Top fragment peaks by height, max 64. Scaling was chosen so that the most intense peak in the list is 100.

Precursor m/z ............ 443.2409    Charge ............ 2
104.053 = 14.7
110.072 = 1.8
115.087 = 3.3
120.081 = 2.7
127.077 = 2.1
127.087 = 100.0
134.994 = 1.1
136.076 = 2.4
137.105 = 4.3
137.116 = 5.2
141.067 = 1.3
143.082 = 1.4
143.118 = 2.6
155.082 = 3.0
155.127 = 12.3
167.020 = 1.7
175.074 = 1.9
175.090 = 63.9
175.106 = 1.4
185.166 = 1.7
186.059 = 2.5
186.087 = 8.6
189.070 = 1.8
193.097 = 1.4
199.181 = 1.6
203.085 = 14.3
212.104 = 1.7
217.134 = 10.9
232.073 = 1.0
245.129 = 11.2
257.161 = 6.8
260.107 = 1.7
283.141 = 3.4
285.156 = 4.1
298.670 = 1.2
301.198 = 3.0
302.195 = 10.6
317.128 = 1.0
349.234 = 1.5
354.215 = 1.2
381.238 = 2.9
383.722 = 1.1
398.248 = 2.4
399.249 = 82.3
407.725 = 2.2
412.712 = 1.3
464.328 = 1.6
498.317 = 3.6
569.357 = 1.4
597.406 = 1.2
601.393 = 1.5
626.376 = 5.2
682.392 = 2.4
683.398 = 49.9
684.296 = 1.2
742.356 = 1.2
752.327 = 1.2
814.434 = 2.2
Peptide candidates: {"AMGGAVPFK[+8.0142]": "confident, 99%"}
Modifications: a heavy SILAC label on K9
Formula: C34[13C]6H64N8[15N]2O10S
Monoisotopic mass: 884.4670 Da
Mass error: +0.3 ppm
Explained intensity: 65%
Bonds covered: 8 of 8
Protein's organism: Homo sapiens
Measured neutral mass: 884.467 Da
Order not shown by the fragments: none
Ions assigned:
104.053 = 14.7 (M immonium)
110.072 = 1.8 (unknown)
115.087 = 3.3 (unknown)
120.081 = 2.7 (F immonium)
127.077 = 2.1 (unknown)
127.087 = 100.0 (unknown)
134.994 = 1.1 (unknown)
136.076 = 2.4 (unknown)
137.105 = 4.3 (unknown)
137.116 = 5.2 (y1-18)
141.067 = 1.3 (unknown)
143.082 = 1.4 (unknown)
143.118 = 2.6 (unknown)
155.082 = 3.0 (unknown)
155.127 = 12.3 (y1)
167.020 = 1.7 (unknown)
175.074 = 1.9 (unknown)
175.090 = 63.9 (a2)
175.106 = 1.4 (unknown)
185.166 = 1.7 (unknown)
186.059 = 2.5 (unknown)
186.087 = 8.6 (int. GGA)
189.070 = 1.8 (int. MG)
193.097 = 1.4 (unknown)
199.181 = 1.6 (unknown)
203.085 = 14.3 (b2)
212.104 = 1.7 (unknown)
217.134 = 10.9 (int. PF-28)
232.073 = 1.0 (unknown)
245.129 = 11.2 (int. PF)
257.161 = 6.8 (unknown)
260.107 = 1.7 (b3)
283.141 = 3.4 (unknown)
285.156 = 4.1 (int. GGAV)
298.670 = 1.2 (unknown)
301.198 = 3.0 (unknown)
302.195 = 10.6 (y2)
317.128 = 1.0 (b4)
349.234 = 1.5 (unknown)
354.215 = 1.2 (unknown)
381.238 = 2.9 (y3-18)
383.722 = 1.1 (unknown)
398.248 = 2.4 (unknown)
399.249 = 82.3 (y3)
407.725 = 2.2 (y8^2)
412.712 = 1.3 (unknown)
464.328 = 1.6 (unknown)
498.317 = 3.6 (y4)
569.357 = 1.4 (y5)
597.406 = 1.2 (unknown)
601.393 = 1.5 (unknown)
626.376 = 5.2 (y6)
682.392 = 2.4 (unknown)
683.398 = 49.9 (y7)
684.296 = 1.2 (unknown)
742.356 = 1.2 (unknown)
752.327 = 1.2 (unknown)
814.434 = 2.2 (y8)

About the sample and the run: Organism(s): Homo sapiens. Sample conditions: strain: MKN-45; material: cells; health: stomach cancer; fraction: fraction 7. Protease: trypsin. Instrument: Q Exactive; fragmentation: HCD.